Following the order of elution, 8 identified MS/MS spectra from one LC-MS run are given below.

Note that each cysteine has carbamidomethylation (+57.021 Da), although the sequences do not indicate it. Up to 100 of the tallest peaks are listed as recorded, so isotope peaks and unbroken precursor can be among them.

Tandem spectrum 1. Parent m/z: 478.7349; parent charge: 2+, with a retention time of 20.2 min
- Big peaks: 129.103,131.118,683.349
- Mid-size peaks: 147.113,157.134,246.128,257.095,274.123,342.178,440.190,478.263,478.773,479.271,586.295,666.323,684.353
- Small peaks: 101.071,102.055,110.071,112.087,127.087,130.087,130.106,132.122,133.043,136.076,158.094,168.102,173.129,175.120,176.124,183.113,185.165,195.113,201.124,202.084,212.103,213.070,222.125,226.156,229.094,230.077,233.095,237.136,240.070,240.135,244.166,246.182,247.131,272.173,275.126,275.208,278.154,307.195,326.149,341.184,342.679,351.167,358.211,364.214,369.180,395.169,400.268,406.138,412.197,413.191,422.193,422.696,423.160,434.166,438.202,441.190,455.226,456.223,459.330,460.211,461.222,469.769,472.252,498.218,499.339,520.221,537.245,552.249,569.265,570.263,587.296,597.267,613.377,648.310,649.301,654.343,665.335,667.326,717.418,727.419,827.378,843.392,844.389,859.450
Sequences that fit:
- LCPNNNPK (prob. 99%)
Annotated peaks: [(147.113, "y1"), (244.166, "y2"), (358.211, "y3"), (472.252, "y4"), (586.295, "y5"), (683.349, "y6"), (342.178, "y6^2"), (422.193, "y7^2"), (274.123, "b2"), (129.103, "y1-H2O"), (130.087, "y1-NH3"), (226.156, "y2-H2O"), (341.184, "y3-NH3"), (455.226, "y4-NH3"), (569.265, "y5-NH3"), (666.323, "y6-NH3"), (246.128, "a2"), (212.103, "PN internal"), (229.094, "NN internal"), (326.149, "PNN internal"), (440.190, "PNNN internal"), (537.245, "PNNNP internal"), (133.043, "C(cam) immonium"), (130.106, "y1-H2O isotope"), (247.131, "a2 isotope"), (275.126, "b2 isotope"), (342.679, "y6^2 isotope"), (422.696, "y7^2 isotope"), (441.190, "PNNN internal isotope"), (570.263, "y5-NH3 isotope"), (587.296, "y5 isotope"), (667.326, "y6-NH3 isotope"), (684.353, "y6 isotope")]

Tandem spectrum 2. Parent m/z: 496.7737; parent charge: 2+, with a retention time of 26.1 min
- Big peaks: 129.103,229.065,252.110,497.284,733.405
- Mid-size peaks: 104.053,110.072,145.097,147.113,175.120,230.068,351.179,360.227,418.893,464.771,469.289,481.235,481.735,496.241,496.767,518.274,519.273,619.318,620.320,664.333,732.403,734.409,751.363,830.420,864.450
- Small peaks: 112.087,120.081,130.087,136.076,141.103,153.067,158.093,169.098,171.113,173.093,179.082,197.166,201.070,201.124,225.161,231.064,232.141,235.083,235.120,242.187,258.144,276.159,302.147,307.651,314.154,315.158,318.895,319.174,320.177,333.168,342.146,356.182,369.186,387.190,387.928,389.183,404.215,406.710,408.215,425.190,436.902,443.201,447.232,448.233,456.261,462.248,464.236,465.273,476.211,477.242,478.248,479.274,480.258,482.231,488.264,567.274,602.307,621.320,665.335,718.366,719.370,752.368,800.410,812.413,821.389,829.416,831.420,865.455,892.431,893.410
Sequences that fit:
- KLSPYQEK (prob. 90%)
Annotated peaks: [(147.113, "y1"), (276.159, "y2"), (404.215, "y3"), (567.274, "y4"), (664.333, "y5"), (751.363, "y6"), (864.450, "y7"), (242.187, "b2"), (129.103, "y1-H2O"), (130.087, "y1-NH3"), (258.144, "y2-H2O"), (387.190, "y3-NH3"), (225.161, "b2-NH3"), (829.416, "b7-NH3"), (488.264, "prec-NH3^2"), (136.076, "Y immonium"), (665.335, "y5 isotope"), (752.368, "y6 isotope"), (865.455, "y7 isotope")]

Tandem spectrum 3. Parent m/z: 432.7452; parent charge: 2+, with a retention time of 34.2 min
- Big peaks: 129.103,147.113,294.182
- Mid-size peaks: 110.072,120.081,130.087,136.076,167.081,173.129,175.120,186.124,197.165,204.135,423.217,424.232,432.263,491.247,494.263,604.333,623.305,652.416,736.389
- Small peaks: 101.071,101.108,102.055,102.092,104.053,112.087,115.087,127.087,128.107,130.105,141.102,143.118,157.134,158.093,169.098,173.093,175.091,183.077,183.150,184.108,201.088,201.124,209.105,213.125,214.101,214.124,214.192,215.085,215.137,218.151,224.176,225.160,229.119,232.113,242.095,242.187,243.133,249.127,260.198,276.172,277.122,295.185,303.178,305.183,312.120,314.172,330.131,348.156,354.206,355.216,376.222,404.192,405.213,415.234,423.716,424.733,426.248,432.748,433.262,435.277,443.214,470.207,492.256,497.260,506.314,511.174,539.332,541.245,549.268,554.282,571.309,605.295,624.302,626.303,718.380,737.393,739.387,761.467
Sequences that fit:
- KIEAEFK (prob. 99%)
Annotated peaks: [(147.113, "y1"), (294.182, "y2"), (494.263, "y4"), (623.305, "y5"), (736.389, "y6"), (242.187, "b2"), (571.309, "b5"), (718.380, "b6"), (129.103, "y1-H2O"), (130.087, "y1-NH3"), (276.172, "y2-H2O"), (405.213, "y3-H2O"), (605.295, "y5-H2O"), (224.176, "b2-H2O"), (225.160, "b2-NH3"), (354.206, "b3-NH3"), (213.125, "b4-NH3^2"), (554.282, "b5-NH3"), (101.108, "a1"), (214.192, "a2"), (424.232, "prec-NH3^2"), (432.748, "prec^2"), (312.120, "EAE-H2O internal"), (314.172, "IEA internal"), (330.131, "EAE internal"), (348.156, "AEF internal"), (443.214, "IEAE internal"), (102.055, "E immonium"), (120.081, "F immonium"), (130.105, "y1-H2O isotope"), (295.185, "y2 isotope"), (424.733, "prec-NH3^2 isotope"), (737.393, "y6 isotope")]
Apparently also in the isolation window: QMLDATGK/2 at m/z 432.22, with y2 204.135, y3 305.183, y4 376.222, y5 491.247, y6 604.333

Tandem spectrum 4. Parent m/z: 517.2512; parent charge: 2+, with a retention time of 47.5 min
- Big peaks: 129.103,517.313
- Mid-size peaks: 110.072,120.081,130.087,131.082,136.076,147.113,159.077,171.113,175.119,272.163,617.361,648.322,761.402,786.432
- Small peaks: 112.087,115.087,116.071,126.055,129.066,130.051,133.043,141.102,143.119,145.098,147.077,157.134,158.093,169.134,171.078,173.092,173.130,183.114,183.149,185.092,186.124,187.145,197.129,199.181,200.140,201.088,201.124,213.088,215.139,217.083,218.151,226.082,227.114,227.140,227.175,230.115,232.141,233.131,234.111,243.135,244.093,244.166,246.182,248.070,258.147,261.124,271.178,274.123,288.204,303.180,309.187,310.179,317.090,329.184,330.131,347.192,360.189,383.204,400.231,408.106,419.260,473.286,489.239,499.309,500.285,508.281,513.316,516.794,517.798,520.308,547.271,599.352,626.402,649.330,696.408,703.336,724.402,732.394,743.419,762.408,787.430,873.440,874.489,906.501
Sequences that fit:
- SCCIIPQR (prob. 90%)
Annotated peaks: [(175.119, "y1"), (303.180, "y2"), (400.231, "y3"), (513.316, "y4"), (626.402, "y5"), (786.432, "y6"), (248.070, "b2"), (408.106, "b3"), (158.093, "y1-NH3"), (383.204, "y3-NH3"), (112.087, "R-NH3 immonium"), (133.043, "C(cam) immonium"), (787.430, "y6 isotope")]
Apparently also in the isolation window: SALLTAEEAK/2 at m/z 516.78, with y1 147.113, b2 159.077, y2 218.151, b3 272.163, y3 347.192, y5 547.271, y6 648.322, y7 761.402, y8 874.489

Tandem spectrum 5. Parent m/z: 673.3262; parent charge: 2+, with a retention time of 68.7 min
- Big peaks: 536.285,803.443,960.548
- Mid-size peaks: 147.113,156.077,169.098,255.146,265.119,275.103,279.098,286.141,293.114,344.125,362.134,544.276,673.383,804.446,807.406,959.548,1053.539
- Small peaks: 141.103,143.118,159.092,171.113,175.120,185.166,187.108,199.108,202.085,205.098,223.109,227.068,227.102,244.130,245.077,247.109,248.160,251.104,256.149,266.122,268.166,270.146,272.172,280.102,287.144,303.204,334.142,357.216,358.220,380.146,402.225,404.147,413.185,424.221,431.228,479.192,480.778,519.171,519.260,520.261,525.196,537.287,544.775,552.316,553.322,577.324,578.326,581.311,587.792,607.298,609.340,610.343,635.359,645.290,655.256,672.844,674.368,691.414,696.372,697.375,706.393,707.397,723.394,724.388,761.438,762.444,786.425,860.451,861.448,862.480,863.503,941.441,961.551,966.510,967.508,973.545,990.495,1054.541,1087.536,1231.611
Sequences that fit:
- EYSYPAVPYTR (prob. 99%)
Annotated peaks: [(175.120, "y1"), (536.285, "y4"), (635.359, "y5"), (706.393, "y6"), (803.443, "y7"), (402.225, "y7^2"), (966.510, "y8"), (1053.539, "y9"), (293.114, "b2"), (380.146, "b3"), (519.260, "y4-NH3"), (786.425, "y7-NH3"), (275.103, "b2-H2O"), (362.134, "b3-H2O"), (525.196, "b4-H2O"), (265.119, "a2"), (141.103, "PA-CO internal"), (143.118, "AV-CO internal"), (169.098, "PA internal"), (171.113, "AV internal"), (223.109, "YS-CO internal"), (251.104, "YS internal"), (268.166, "PAV internal"), (431.228, "YPAV internal"), (266.122, "a2 isotope"), (520.261, "y4-NH3 isotope"), (537.287, "y4 isotope"), (707.397, "y6 isotope"), (804.446, "y7 isotope"), (967.508, "y8 isotope"), (1054.541, "y9 isotope")]

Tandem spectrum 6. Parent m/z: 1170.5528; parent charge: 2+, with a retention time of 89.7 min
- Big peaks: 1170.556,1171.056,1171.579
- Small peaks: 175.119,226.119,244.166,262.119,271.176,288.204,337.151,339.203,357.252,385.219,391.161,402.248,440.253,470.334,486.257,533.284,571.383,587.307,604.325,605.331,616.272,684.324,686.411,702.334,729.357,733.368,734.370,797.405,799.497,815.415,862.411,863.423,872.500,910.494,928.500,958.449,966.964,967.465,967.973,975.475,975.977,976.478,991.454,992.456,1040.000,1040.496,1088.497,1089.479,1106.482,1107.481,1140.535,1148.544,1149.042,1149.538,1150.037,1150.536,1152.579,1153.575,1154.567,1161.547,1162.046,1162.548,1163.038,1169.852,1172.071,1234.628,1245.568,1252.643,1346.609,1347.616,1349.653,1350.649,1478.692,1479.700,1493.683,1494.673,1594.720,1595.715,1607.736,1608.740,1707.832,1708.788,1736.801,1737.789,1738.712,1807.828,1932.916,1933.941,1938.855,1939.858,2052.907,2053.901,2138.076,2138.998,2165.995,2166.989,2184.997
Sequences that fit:
- FNEPQLTFTRDEEEAMNLR (prob. 99%)
Annotated peaks: [(175.119, "y1"), (288.204, "y2"), (402.248, "y3"), (533.284, "y4"), (604.325, "y5"), (733.368, "y6"), (862.411, "y7"), (991.454, "y8"), (1106.482, "y9"), (975.475, "y16^2"), (1040.000, "y17^2"), (262.119, "b2"), (391.161, "b3"), (616.272, "b5"), (729.357, "b6"), (1234.628, "b10"), (1349.653, "b11"), (1478.692, "b12"), (1607.736, "b13"), (1736.801, "b14"), (1807.828, "b15"), (1938.855, "b16"), (2052.907, "b17"), (2165.995, "b18"), (271.176, "y2-NH3"), (385.219, "y3-NH3"), (587.307, "y5-NH3"), (1245.568, "y10-NH3"), (1346.609, "y11-NH3"), (1493.683, "y12-NH3"), (1594.720, "y13-NH3"), (1932.916, "y16-NH3"), (966.964, "y16-NH3^2"), (1088.497, "y18-NH3^2"), (1708.788, "a14"), (1161.547, "prec-H2O^2"), (1162.046, "prec-NH3^2"), (1170.556, "prec^2"), (226.119, "PQ internal"), (339.203, "PQL internal"), (440.253, "PQLT internal"), (605.331, "y5 isotope"), (734.370, "y6 isotope"), (967.465, "y16-NH3^2 isotope"), (967.973, "y16-NH3^2 2nd isotope"), (975.977, "y16^2 isotope"), (976.478, "y16^2 2nd isotope"), (992.456, "y8 isotope"), (1040.496, "y17^2 isotope"), (1107.481, "y9 isotope"), (1162.548, "prec-NH3^2 isotope"), (1171.056, "prec^2 isotope"), (1347.616, "y11-NH3 isotope"), (1350.649, "b11 isotope"), (1479.700, "b12 isotope"), (1595.715, "y13-NH3 isotope"), (1608.740, "b13 isotope"), (1939.858, "b16 isotope"), (2053.901, "b17 isotope"), (2166.989, "b18 isotope")]

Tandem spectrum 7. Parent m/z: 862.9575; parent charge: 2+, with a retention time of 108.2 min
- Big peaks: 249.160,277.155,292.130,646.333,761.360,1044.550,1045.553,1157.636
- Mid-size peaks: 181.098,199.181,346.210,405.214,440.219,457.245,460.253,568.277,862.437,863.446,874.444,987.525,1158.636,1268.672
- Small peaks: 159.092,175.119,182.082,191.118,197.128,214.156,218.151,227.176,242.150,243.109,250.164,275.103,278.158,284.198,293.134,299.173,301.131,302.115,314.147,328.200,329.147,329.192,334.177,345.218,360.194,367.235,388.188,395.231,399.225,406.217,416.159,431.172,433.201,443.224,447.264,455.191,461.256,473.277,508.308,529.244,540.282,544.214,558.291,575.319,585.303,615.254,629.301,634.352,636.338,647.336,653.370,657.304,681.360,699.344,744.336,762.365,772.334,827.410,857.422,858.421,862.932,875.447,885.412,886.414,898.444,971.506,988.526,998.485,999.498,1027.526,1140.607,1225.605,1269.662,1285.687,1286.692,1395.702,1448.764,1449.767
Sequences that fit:
- YLYQIGLIDWNQAK (prob. 99%)
Annotated peaks: [(218.151, "y2"), (346.210, "y3"), (460.253, "y4"), (646.333, "y5"), (761.360, "y6"), (874.444, "y7"), (987.525, "y8"), (1044.550, "y9"), (1157.636, "y10"), (1285.687, "y11"), (1448.764, "y12"), (277.155, "b2"), (440.219, "b3"), (568.277, "b4"), (681.360, "b5"), (328.200, "y3-H2O"), (443.224, "y4-NH3"), (629.301, "y5-NH3"), (744.336, "y6-NH3"), (857.422, "y7-NH3"), (1027.526, "y9-NH3"), (1140.607, "y10-NH3"), (1268.672, "y11-NH3"), (249.160, "a2"), (540.282, "a4"), (653.370, "a5"), (199.181, "LI-CO internal"), (214.156, "QI-CO internal"), (227.176, "LI internal"), (242.150, "QI internal"), (243.109, "NQ internal"), (284.198, "IGL internal"), (292.130, "YQ internal"), (299.173, "QIG internal"), (301.131, "WN internal"), (302.115, "DW internal"), (314.147, "NQA internal"), (399.225, "GLID internal"), (405.214, "LYQ internal"), (416.159, "DWN internal"), (529.244, "IDWN internal"), (544.214, "DWNQ internal"), (159.092, "W immonium"), (250.164, "a2 isotope"), (278.158, "b2 isotope"), (293.134, "YQ internal isotope"), (406.217, "LYQ internal isotope"), (461.256, "y4 isotope"), (647.336, "y5 isotope"), (762.365, "y6 isotope"), (858.421, "y7-NH3 isotope"), (875.447, "y7 isotope"), (988.526, "y8 isotope"), (1045.553, "y9 isotope"), (1158.636, "y10 isotope"), (1286.692, "y11 isotope"), (1449.767, "y12 isotope")]

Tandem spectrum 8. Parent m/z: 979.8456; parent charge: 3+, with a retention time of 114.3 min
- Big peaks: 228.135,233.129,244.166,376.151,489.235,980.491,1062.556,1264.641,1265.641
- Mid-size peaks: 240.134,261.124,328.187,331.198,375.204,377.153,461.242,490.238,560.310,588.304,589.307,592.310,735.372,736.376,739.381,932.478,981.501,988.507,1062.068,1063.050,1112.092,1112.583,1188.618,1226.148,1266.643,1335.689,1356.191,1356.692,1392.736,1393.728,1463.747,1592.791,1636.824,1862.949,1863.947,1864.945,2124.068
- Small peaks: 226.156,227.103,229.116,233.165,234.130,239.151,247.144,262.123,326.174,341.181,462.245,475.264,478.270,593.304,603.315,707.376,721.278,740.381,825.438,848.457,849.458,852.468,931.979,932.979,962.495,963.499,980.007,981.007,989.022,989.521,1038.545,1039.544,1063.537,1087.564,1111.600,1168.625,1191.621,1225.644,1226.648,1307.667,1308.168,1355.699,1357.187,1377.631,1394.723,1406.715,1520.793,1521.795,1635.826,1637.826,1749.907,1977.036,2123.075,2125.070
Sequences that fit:
- NIPYDLVFINLDQKPEWIFNFSPK (prob. 99%)
Annotated peaks: [(244.166, "y2"), (331.198, "y3"), (478.270, "y4"), (592.310, "y5"), (739.381, "y6"), (852.468, "y7"), (1038.545, "y8"), (1264.641, "y10"), (1392.736, "y11"), (1520.793, "y12"), (1635.826, "y13"), (1862.949, "y15"), (931.979, "y15^2"), (988.507, "y16^2"), (2123.075, "y17"), (1062.068, "y17^2"), (1111.600, "y18^2"), (1225.644, "y20^2"), (1355.699, "y22^2"), (228.135, "b2"), (962.495, "b8"), (226.156, "y2-H2O"), (461.242, "y4-NH3"), (328.187, "DLV internal"), (375.204, "FIN internal"), (376.151, "PYD internal"), (489.235, "IPYD internal"), (588.304, "PYDLV internal"), (735.372, "PYDLVF internal"), (377.153, "PYD internal isotope"), (462.245, "y4-NH3 isotope"), (490.238, "IPYD internal isotope"), (589.307, "PYDLV internal isotope"), (736.376, "PYDLVF internal isotope"), (740.381, "y6 isotope"), (932.478, "y15^2 isotope"), (932.979, "y15^2 2nd isotope"), (963.499, "b8 isotope"), (1039.544, "y8 isotope"), (1112.092, "y18^2 isotope"), (1226.148, "y20^2 isotope"), (1226.648, "y20^2 2nd isotope"), (1265.641, "y10 isotope"), (1266.643, "y10 2nd isotope"), (1356.191, "y22^2 isotope"), (1356.692, "y22^2 2nd isotope"), (1357.187, "y22^2 3rd isotope"), (1393.728, "y11 isotope"), (1394.723, "y11 2nd isotope"), (1521.795, "y12 isotope"), (1636.824, "y13 isotope"), (1637.826, "y13 2nd isotope"), (1863.947, "y15 isotope"), (1864.945, "y15 2nd isotope"), (2124.068, "y17 isotope"), (2125.070, "y17 2nd isotope")]

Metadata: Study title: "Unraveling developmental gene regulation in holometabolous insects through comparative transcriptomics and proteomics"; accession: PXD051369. The sample originates from Bombyx mori. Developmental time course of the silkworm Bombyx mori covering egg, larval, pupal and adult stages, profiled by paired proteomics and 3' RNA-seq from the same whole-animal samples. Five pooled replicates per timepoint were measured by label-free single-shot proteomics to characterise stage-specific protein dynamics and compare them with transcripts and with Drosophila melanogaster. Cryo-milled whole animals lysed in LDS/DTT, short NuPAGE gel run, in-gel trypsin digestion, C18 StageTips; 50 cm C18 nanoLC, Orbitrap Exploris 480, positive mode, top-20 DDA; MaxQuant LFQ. Recorded for this sample: material: whole animal; time: pupa, day 3 post-pupation; stage: pupa. Protein digestion was performed with trypsin. Acquisition: HCD on Orbitrap Exploris 480.